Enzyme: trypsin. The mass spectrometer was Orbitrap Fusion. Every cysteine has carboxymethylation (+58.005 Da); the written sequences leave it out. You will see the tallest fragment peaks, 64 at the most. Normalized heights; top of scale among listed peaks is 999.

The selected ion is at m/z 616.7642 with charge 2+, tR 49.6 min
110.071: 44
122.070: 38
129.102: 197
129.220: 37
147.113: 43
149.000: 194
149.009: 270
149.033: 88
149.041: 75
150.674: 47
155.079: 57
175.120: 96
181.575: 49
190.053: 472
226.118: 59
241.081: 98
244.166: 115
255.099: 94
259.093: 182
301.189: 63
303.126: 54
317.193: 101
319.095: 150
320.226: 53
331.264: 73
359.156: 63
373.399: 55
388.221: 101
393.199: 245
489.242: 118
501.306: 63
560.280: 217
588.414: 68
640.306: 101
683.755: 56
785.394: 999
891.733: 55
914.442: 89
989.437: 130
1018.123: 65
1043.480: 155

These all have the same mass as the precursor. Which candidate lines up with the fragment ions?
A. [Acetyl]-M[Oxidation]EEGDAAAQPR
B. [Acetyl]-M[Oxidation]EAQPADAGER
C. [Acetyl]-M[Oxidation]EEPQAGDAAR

The answer is C, [Acetyl]-M[Oxidation]EEPQAGDAAR. How many b and y ions match? 7 for A, 5 for B and 10 for C.

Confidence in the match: 99%
Marked peaks:
* 175.120 = y1 +R
* 317.193 = y3 +AA
* 489.242 = y5 +GD
* 560.280 = y6 +A
* 785.394 = y8 +PQ
* 393.199 = y8++
* 914.442 = y9 +E
* 1043.480 = y10 +E
* 190.053 = b1 +[Acetyl]-M[Oxidation]
* 319.095 = b2 +E
* 255.099 = b2-CH4SO
* 226.118 = int(PQ)
* 241.081 = int(EE-H2O)
* 259.093 = int(EE)